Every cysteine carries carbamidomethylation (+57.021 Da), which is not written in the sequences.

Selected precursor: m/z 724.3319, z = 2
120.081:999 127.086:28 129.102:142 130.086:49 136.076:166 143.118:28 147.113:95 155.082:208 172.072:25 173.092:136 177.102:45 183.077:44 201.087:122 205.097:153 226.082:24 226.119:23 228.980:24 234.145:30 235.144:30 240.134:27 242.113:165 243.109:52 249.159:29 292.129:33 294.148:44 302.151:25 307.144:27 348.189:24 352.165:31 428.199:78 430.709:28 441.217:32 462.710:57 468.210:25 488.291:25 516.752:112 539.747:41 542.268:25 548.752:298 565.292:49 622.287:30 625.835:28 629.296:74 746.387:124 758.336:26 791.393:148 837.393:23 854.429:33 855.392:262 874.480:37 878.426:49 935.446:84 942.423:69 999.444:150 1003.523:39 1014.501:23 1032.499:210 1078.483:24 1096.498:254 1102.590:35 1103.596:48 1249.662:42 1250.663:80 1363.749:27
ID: FGFPGSPESTFM[+15.9949]K
Est. probability: 99%
Other contenders: none in contention
Mods: oxidation on M12; Formula: C67H94N14O20S; Mass error: +0.2 ppm; Share of listed intensity explained: 73%; Bonds covered: 11 of 12; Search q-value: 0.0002; Stretches of unproven order: F1-G2
Assigned peaks:
  120.08 imm. F
  127.09 int PG-CO
  129.10 y1-H2O
  130.09 y1-NH3
  147.11 y1
  155.08 int PG
  177.10 a2
  205.10 b2
  242.11 int PGS
  294.15 y2
  302.15 int GFP
  352.17 b3
  428.20 y7²⁺
  441.22 y3
  462.71 y8-H2O²⁺
  468.21 int PGSPE
  516.75 y10-CH4SO²⁺
  539.75 y10-H2O²⁺
  542.27 y4
  548.75 y10²⁺
  622.29 y11²⁺
  629.30 y5
  758.34 y6
  791.39 y7-CH4SO
  855.39 y7
  878.43 y8-CH4SO
  935.45 y9-CH4SO
  942.42 y8
  999.44 y9
  1032.50 y10-CH4SO
  1078.48 y10-H2O
  1096.50 y10

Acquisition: The sample: organism: Metallosphaera javensis and Candidatus Micrarchaeota ARM-1; material: whole cells; treatment: co-culture with symbiont ARM-1. Protease: trypsin. Tandem mass spectra were obtained on Orbitrap Exploris 480 by means of HCD fragmentation.